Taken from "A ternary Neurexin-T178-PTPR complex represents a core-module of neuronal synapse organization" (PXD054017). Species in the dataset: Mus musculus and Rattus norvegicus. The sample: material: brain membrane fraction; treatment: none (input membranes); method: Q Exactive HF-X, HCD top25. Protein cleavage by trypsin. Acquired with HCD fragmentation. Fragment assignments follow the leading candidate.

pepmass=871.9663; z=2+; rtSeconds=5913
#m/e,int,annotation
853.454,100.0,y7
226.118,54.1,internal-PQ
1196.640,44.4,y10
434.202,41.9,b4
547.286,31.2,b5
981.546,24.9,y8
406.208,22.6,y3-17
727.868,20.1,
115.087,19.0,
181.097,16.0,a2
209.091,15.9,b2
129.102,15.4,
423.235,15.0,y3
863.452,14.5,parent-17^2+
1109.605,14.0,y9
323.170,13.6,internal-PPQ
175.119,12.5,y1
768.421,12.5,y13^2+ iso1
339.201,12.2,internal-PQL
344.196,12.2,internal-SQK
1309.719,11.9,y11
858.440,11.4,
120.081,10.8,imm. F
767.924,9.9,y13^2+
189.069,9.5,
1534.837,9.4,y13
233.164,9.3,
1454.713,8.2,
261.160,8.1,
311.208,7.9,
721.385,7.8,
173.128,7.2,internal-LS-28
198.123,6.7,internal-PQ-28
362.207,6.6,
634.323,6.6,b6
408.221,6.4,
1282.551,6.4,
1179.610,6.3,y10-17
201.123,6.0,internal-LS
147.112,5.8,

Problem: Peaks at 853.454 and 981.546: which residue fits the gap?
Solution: The peaks are 128.092 apart, matching lysine (K) with residue mass 128.095.

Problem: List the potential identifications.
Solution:
  [Gln->pyro-Glu]-QPPQLSQKPSFVTFR (99%)

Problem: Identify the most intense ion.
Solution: m/z 853.454 corresponds to y7, i.e. the last 7 residues (PSFVTFR), charge 1+.

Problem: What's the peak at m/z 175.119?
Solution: Peak m/z 175.119 -> y1: the last residue (R), charge 1+.